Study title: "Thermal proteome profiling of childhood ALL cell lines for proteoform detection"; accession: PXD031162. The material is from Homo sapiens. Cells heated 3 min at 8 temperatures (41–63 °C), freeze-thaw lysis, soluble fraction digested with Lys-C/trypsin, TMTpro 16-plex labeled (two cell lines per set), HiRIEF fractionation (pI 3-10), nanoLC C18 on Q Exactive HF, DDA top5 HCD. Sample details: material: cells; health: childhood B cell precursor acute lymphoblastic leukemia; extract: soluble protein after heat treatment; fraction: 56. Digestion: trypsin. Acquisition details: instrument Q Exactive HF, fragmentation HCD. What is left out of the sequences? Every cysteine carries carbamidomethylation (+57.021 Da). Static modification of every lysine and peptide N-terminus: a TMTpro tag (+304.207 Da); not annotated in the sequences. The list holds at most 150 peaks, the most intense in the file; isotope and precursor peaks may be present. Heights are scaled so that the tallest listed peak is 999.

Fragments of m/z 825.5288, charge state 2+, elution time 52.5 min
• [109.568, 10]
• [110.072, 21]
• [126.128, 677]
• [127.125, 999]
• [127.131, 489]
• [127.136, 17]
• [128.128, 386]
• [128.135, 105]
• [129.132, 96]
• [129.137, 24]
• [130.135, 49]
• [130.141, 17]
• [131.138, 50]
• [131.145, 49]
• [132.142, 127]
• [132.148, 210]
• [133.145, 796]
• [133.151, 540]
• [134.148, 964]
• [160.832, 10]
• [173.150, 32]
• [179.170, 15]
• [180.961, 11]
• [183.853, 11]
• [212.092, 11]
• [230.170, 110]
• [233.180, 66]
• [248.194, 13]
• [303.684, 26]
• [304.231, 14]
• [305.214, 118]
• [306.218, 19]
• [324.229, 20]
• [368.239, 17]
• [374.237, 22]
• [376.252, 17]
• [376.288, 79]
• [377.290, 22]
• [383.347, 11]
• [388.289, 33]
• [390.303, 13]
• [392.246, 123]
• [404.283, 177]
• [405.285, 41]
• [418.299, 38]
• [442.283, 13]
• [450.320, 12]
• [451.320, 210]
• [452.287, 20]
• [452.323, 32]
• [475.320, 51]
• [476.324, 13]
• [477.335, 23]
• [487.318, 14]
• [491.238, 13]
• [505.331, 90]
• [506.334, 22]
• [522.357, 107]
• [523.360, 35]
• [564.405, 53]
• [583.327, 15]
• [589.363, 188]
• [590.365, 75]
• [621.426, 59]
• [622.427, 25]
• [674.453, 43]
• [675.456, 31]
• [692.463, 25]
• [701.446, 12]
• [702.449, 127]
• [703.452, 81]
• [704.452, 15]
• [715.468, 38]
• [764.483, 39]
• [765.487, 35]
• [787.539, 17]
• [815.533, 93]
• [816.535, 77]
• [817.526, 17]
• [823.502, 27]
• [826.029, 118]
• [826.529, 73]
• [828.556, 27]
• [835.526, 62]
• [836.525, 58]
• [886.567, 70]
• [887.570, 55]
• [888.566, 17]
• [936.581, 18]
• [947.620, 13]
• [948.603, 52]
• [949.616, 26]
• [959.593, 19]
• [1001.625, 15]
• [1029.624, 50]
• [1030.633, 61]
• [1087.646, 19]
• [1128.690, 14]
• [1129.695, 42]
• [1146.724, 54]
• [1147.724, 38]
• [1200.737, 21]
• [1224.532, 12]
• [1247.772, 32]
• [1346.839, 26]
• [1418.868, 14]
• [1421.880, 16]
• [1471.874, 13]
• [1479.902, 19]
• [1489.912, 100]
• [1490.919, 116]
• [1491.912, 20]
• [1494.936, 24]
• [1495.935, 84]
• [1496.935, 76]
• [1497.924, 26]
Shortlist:
* VANIIAE[Methyl]VAK | 0.90
Modified residues: methylation on E7 | Chemical formula: C63[13C]14H134N14[15N]4O20 | Calculated mass: 1649.0373 Da | Precursor error: +3.5 ppm | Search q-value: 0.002 | From protein: Rap1 GTPase-GDP dissociation stimulator 1 (RAP1GDS1, P52306) | Protein positions: 68-77 | Species: Homo sapiens | Observed mass: 1649.043 Da | Stretches of unproven order: none
Fragment matches: 127.125 -> tag reporter | 134.148 -> tag reporter | 133.145 -> tag reporter | 126.128 -> tag reporter | 133.151 -> tag reporter | 127.131 -> tag reporter | 128.128 -> tag reporter | 451.320 -> y1 | 132.148 -> tag reporter | 589.363 -> b3 | 404.283 -> b1 | 702.449 -> b4 | 132.142 -> tag reporter | 305.214 -> intact tag | 522.357 -> y2 | 128.135 -> tag reporter | 129.132 -> tag reporter | 815.533 -> b5 | 505.331 -> y2-NH3 | 703.452 -> b4 isotope | 376.288 -> a1 | 816.535 -> b5 isotope | 590.365 -> b3 isotope | 886.567 -> b6 | 835.526 -> y5 | 1030.633 -> b7 isotope | 621.426 -> y3 | 836.525 -> y5 isotope | 887.570 -> b6 isotope | 948.603 -> y6 | 475.320 -> b2 | 131.138 -> tag reporter | 1029.624 -> b7 | 131.145 -> tag reporter | 130.135 -> tag reporter | 674.453 -> a4 | 405.285 -> b1 isotope | 764.483 -> y4 | 523.360 -> y2 isotope | 765.487 -> y4 isotope | 452.323 -> y1 isotope | 675.456 -> a4 isotope | 622.427 -> y3 isotope | 129.137 -> tag reporter | 377.290 -> a1 isotope | 506.334 -> y2-NH3 isotope | 306.218 -> intact tag isotope | 127.136 -> tag reporter | 787.539 -> a5 | 888.566 -> b6 2nd isotope | 130.141 -> tag reporter | 1001.625 -> a7 | 704.452 -> b4 2nd isotope | 1128.690 -> b8 | 476.324 -> b2 isotope